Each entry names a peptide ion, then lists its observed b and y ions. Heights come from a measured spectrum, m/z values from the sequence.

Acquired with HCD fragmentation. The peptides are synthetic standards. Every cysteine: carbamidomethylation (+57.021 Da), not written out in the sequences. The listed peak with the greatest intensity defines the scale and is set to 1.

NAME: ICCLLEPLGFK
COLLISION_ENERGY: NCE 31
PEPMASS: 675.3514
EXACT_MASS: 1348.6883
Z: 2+
m/z          height       assignment
======================================
147.1128     0.060        y1+
274.1220     0.550        b2+
294.1812     0.060        y2+
351.2027     0.170        y3+
434.1526     0.390        b3+
464.2867     0.040        y4+
538.7941     0.050        y9++
547.2367     0.140        b4+
561.3395     0.920        y5+
618.8094     0.330        y10++
660.3207     0.020        b5+
690.3821     0.350        y6+
789.3633     0.020        b6+
803.4662     0.650        y7+
916.5502     0.500        y8+
1076.5809    1.000        y9+
1236.6116    0.120        y10+

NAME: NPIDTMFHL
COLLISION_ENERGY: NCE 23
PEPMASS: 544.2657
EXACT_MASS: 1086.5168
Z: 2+
m/z          height       assignment
======================================
132.1019     0.040        y1+
212.1030     0.200        b2+
269.1608     0.140        y2+
325.1870     0.360        b3+
416.2292     0.220        y3+
438.7178     0.100        y7++
440.2140     0.090        b4+
478.7184     0.230        b8++
487.2442     1.000        y8++
541.2617     0.030        b5+
547.2697     0.170        y4+
648.3174     0.250        y5+
763.3444     0.860        y6+
819.3705     0.040        b7+
876.4284     0.340        y7+

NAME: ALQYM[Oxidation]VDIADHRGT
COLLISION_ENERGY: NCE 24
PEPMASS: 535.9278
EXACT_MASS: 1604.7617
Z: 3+
m/z          height       assignment
======================================
185.1284     0.280        b2+
235.6271     0.020        y4++
313.1870     0.110        b3+
328.6592     0.030        y6++
333.1881     0.010        y3+
385.2012     0.060        y7++
442.7147     0.060        y8++
470.2470     0.070        y4+
476.2504     0.010        b4+
492.2489     0.080        y9++
565.7666     0.160        y10++
585.2739     0.060        y5+
623.2858     0.020        b5+
647.2982     0.860        y11++
656.3110     0.080        y6+
711.3275     1.000        y12++
767.8696     0.040        y13++
769.3951     0.040        y7+
837.3811     0.030        b7+
884.4221     0.040        y8+
983.4905     0.040        y9+

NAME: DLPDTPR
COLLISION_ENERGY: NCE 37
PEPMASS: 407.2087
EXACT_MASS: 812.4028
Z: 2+
m/z          height       assignment
======================================
175.1190     0.280        y1+
229.1183     0.060        b2+
272.1717     0.240        y2+
293.1532     0.280        y5++
326.1711     0.030        b3+
373.2194     1.000        y3+
488.2463     0.940        y4+
585.2991     0.710        y5+

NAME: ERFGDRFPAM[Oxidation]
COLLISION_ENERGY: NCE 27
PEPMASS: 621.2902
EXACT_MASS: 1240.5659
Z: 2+
m/z          height       assignment
======================================
166.0532     0.230        y1+
237.0903     0.040        y2+
286.1510     0.130        b2+
334.1431     0.320        y3+
381.1881     0.110        b6++
433.2194     0.020        b3+
454.7223     0.120        b7++
478.7184     0.020        y8++
481.2115     0.100        y4+
490.2408     0.010        b4+
503.2487     0.030        b8++
538.7672     0.200        b9++
556.7689     1.000        y9++
605.2678     0.550        b5+
637.3126     0.410        y5+
752.3396     0.020        y6+
761.3689     0.050        b6+
809.3610     0.070        y7+
908.4373     0.030        b7+
956.4294     0.190        y8+
1076.5272    0.020        b9+

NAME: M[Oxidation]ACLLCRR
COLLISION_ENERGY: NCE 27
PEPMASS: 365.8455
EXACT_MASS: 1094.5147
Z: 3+
m/z          height       assignment
======================================
175.1190     0.230        y1+
219.0798     0.030        b2+
246.1290     0.260        y3++
302.6710     0.410        y4++
359.2130     0.780        y5++
439.2284     1.000        y6++
474.7469     0.990        y7++
491.2507     0.030        y3+
604.3348     0.010        y4+

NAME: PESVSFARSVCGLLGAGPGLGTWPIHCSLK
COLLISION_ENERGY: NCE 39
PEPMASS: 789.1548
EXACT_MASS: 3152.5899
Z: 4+
m/z          height       assignment
======================================
147.1128     0.190        y1+
227.1026     0.550        b2+
260.1969     0.060        y2+
314.1347     0.320        b3+
322.6629     0.030        y5++
347.2289     0.080        y3+
413.2031     0.060        b4+
427.7313     0.140        y7++
481.2405     0.060        b9++
489.2589     0.050        y13+++
500.2351     0.030        b5+
507.2596     0.400        y4+
520.7709     0.020        y8++
599.8055     0.030        y10++
610.7900     0.040        b11++
639.3008     0.190        b12++
644.3185     0.600        y5+
695.8428     0.130        b13++
733.3846     0.080        y13++
752.3848     0.050        b14++
757.4025     0.130        y6+
761.8954     0.030        y14++
780.8956     0.060        b15++
816.4141     0.030        b16++
836.4385     0.110        y24+++
844.9249     0.040        b17++
854.4553     1.000        y7+
874.4418     0.050        b8+
893.4512     0.030        b18++
914.4720     0.050        y26+++
961.4738     0.040        b9+
965.4741     0.030        b28+++
1040.5345    0.200        y8+
1060.5422    0.070        b10+
1141.5823    0.080        y9+
1198.6038    0.170        y10+
1277.5942    0.140        b12+
1311.6877    0.040        y11+
1368.7092    0.030        y12+
1390.6783    0.090        b13+
1465.7621    0.050        y13+
1503.7625    0.030        b14+
1522.7834    0.030        y14+
1560.7839    0.020        b15+
1688.8424    0.030        b17+

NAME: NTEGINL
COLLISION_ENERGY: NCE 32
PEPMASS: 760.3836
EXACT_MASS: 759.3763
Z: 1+
m/z          height       assignment
======================================
216.0979     0.720        b2+
246.1448     0.370        y2+
345.1405     0.150        b3+
402.1619     1.000        b4+

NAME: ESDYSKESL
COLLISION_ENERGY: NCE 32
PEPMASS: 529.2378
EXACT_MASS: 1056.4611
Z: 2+
m/z          height       assignment
======================================
132.1019     0.530        y1+
217.0819     0.150        b2+
219.1339     0.370        y2+
332.1089     0.110        b3+
348.1765     0.050        y3+
363.6871     0.090        y6++
476.2715     0.400        y4+
563.3035     1.000        y5+
710.2991     0.130        b6+
726.3668     0.350        y6+
841.3938     0.260        y7+
928.4258     0.100        y8+

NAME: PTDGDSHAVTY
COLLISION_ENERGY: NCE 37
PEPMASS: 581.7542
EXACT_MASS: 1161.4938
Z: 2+
m/z          height       assignment
======================================
182.0812     0.220        y1+
199.1077     0.150        b2+
283.1288     0.280        y2+
314.1347     0.060        b3+
355.6407     1.000        b7++
391.1592     0.440        b8++
440.6934     0.050        b9++
486.1831     0.110        b5+
573.2151     0.110        b6+
590.2933     0.020        y5+
677.3253     0.030        y6+
710.2740     0.170        b7+
781.3111     0.190        b8+
849.3737     0.020        y8+
880.3795     0.030        b9+
964.4007     0.040        y9+
1065.4484    0.050        y10+

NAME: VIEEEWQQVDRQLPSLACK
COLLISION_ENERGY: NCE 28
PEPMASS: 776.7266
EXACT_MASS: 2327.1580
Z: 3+
m/z          height       assignment
======================================
213.1598     0.240        b2+
307.1435     0.052        y2+
338.1783     0.031        y6++
342.2024     0.062        b3+
378.1806     0.042        y3+
471.2449     0.031        b4+
594.3137     0.031        y10++
600.2875     0.031        b5+
643.8479     0.031        y11++
675.3494     0.260        y6+
707.8772     0.094        y12++
770.8732     0.021        b12++
771.9065     0.115        y13++
788.4335     0.010        y7+
827.4152     0.021        b13++
864.9462     0.250        y14++
929.4674     0.177        y15++
993.9887     0.292        y16++
1058.5100    1.000        y17++
1072.5931    0.021        y9+
1115.0520    0.073        y18++

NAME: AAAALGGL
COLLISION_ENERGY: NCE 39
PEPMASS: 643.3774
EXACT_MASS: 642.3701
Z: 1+
m/z          height       assignment
======================================
132.1019     0.110        y1+
143.0815     0.170        b2+
189.1234     0.170        y2+
214.1186     1.000        b3+
246.1448     0.210        y3+
285.1557     0.970        b4+
359.2289     0.190        y4+
398.2398     0.100        b5+
430.2660     0.040        y5+
455.2613     0.040        b6+
501.3031     0.020        y6+
512.2827     0.020        b7+

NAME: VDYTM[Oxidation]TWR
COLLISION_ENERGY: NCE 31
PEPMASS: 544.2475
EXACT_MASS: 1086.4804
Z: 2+
m/z          height       assignment
======================================
175.1190     0.210        y1+
215.1026     0.610        b2+
305.1443     0.010        y4++
355.6682     0.120        y5++
361.1983     0.160        y2+
378.1660     0.080        b3+
437.1998     0.170        y6++
462.2459     0.350        y3+
479.2137     0.010        b4+
609.2814     0.680        y4+
710.3290     1.000        y5+
873.3923     0.980        y6+
988.4193     0.910        y7+

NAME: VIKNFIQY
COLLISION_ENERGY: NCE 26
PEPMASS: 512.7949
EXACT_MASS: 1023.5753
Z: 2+
m/z          height       assignment
======================================
182.0812     1.000        y1+
213.1598     0.350        b2+
310.1397     0.500        y2+
358.2287     0.040        b6++
422.2580     0.160        b7++
423.2238     0.060        y3+
455.2976     0.050        b4+
602.3661     0.340        b5+
715.4501     0.660        b6+
812.4301     0.950        y6+
843.5087     0.410        b7+
925.5142     0.200        y7+